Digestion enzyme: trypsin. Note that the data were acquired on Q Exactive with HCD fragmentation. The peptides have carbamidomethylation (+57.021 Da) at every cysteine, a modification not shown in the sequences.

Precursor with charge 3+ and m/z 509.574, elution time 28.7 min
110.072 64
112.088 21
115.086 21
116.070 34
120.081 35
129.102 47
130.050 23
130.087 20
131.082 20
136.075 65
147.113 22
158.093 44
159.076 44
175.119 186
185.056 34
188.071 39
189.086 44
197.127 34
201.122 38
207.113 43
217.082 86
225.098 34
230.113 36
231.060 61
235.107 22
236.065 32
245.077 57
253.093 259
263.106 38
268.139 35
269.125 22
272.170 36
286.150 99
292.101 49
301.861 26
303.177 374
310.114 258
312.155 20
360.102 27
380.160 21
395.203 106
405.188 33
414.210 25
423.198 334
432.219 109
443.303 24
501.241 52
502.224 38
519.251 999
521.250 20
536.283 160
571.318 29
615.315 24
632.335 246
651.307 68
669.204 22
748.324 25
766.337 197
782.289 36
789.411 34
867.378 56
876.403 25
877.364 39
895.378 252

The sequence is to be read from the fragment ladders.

Since the precursor at m/z 509.574 has charge 3+, its neutral mass is 1525.700 Da.

From the C-terminus, the y series, with water plus one proton (19.018) as its origin:
y1 175.119: +156.101 = R
y2 303.177: +128.058 = Q
y3 432.219: +129.042 = E
y4 519.251: +87.032 = S
y5 632.335: +113.084 = L/I
y7 876.403: +244.068 = a gap, perhaps D + E
Delta (MH+ - last y): 650.30 = unidentified residues

b-ion series, N-terminus onward, starting at 1.007 (a proton):
b2 253.093: +252.086 = a gap, perhaps D + H
b3 310.114: +57.021 = G
b4 423.198: +113.084 = L/I
b5 536.283: +113.085 = L/I
b6 651.307: +115.024 = D
b7 766.337: +115.030 = D
b8 895.378: +129.041 = E

Sequence with mass gaps: [252.086]GLLDDELSEQR. Leu and Ile weigh the same, so both are written L.

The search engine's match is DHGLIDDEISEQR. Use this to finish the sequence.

252.086 = DH (calculated 252.086)
Total: 1525.701 Da calculated, 1525.700 Da from the precursor.

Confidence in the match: 0.99
Ions assigned:
mz,ion
519.251,y4
303.177,y2
423.198,b4
253.093,b2
310.114,b3
895.378,b8
632.335,y5
766.337,b7
175.119,y1
536.283,b5
432.219,y3
395.203,a4
286.150,y2-17
217.082,int SE
651.307,b6
110.072,imm(H)
231.060,int DD
245.077,int DE
867.378,a8
501.241,y4-18
292.101,b3-18
189.086,int SE-28
158.093,y1-17
877.364,b8-18
502.224,y4-17
201.122,int IS
225.098,a2
405.188,b4-18
360.102,int DDE
876.403,y7
748.324,b7-18
414.210,y3-18
112.088,imm(R-17)